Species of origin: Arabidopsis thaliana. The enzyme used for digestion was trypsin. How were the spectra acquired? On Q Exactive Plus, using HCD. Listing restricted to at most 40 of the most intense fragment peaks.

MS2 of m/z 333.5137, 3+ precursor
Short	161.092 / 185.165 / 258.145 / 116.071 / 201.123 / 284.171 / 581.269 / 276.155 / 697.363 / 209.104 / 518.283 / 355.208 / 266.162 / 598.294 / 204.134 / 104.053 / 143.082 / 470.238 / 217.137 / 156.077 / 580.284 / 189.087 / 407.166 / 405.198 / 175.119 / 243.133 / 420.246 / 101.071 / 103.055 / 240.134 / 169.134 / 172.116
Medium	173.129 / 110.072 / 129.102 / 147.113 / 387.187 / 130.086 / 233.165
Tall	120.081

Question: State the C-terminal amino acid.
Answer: Lysine [K].

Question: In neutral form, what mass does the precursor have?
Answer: That works out to 997.519 Da: (m/z − 1.00728) × 3.

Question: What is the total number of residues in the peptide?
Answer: The peptide is 9 residues long.

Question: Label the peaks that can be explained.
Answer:
| m/z | ion |
|---|---|
| 147.113 | y1 +K |
| 284.171 | y2 +H |
| 355.208 | y3 +A |
| 470.238 | y4 +D |
| 598.294 | y5 +Q |
| 697.363 | y6 +V |
| 189.087 | b2 +TS |
| 129.102 | y1-H2O |
| 130.086 | y1-NH3 |
| 266.162 | y2-H2O |
| 580.284 | y5-H2O |
| 581.269 | y5-NH3 |
| 161.092 | a2 |
| 101.071 | immonium Q |
| 110.072 | immonium H |

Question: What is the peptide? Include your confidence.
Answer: TSLVQDAHK (confidence 99%)

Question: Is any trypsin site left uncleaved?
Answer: No.

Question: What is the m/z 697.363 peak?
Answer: m/z 697.363 corresponds to y6, i.e. the last 6 residues (VQDAHK), charge 1+.

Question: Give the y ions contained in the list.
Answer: y1, y2, y3, y4, y5 and y6.

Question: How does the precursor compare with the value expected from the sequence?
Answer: Taking 333.5137 as the calculated m/z, the error equals 0.0 ppm.